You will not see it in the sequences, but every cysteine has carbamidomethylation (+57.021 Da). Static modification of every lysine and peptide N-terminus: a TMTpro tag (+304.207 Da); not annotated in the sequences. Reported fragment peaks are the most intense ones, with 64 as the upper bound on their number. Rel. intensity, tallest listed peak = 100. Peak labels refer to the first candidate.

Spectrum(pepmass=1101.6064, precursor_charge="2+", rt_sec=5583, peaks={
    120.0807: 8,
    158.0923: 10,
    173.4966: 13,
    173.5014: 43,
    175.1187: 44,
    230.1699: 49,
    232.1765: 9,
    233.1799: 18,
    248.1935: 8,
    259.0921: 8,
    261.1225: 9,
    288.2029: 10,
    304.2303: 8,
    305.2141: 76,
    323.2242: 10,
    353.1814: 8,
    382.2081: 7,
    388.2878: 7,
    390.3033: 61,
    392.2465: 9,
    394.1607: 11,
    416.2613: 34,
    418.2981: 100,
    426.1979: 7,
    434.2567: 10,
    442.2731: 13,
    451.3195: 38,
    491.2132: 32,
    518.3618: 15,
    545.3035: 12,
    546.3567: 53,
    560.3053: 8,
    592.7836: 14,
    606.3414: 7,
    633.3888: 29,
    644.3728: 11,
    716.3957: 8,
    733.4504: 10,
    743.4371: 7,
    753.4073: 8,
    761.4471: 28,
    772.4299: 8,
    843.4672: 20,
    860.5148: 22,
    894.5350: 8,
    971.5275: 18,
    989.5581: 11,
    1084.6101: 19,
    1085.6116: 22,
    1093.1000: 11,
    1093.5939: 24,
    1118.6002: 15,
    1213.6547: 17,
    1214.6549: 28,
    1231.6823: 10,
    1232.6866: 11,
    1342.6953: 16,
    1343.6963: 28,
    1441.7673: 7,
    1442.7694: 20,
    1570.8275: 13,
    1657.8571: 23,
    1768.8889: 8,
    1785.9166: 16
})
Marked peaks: 175.1187 is y1 +R, 288.2029 is y2 +L, 416.2613 is y3 +Q, 545.3035 is y4 +E, 644.3728 is y5 +V, 772.4299 is y6 +Q, 843.4672 is y7 +A, 971.5275 is y8 +Q, 1084.6101 is y9 +L, 1213.6547 is y10 +E, 1342.6953 is y11 +E, 1441.7673 is y12 +V, 418.2981 is b1 +L, 546.3567 is b2 +Q, 633.3888 is b3 +S, 761.4471 is b4 +Q, 860.5148 is b5 +V, 989.5581 is b6 +E, 1118.6002 is b7 +E, 1231.6823 is b8 +L, 158.0923 is y1-NH3, 743.4371 is b4-H2O, 1214.6549 is b8-NH3, 390.3033 is a1, 518.3618 is a2, 733.4504 is a4, 1093.1000 is precursor-NH3^2+, 259.0921 is EE internal, 305.2141 is whole tag, 1085.6116 is y9 isotope, 1093.5939 is precursor-NH3^2+ isotope, 1232.6866 is b8 isotope
Best candidate: LQSQVEELQAQVEQLR
Match confidence: confident, 99%
Modified residues: only the fixed ones | Chemical formula: C88[13C]7H161N25[15N]2O32 | Monoisotopic mass: 2201.1977 Da | Error: +0.3 ppm | Cleavages seen: 15 of 15 | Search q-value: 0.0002 | Protein: Similar to paraneoplastic antigen (Predicted) (Cdr2l, A6HKM0) | Protein's organism: Rattus norvegicus

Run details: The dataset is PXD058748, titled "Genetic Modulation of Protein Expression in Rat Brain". Sample species: Rattus norvegicus. Sample conditions: material: whole brain. Enzyme used for proteolysis: trypsin. Note that the data were acquired on Orbitrap Fusion with HCD fragmentation.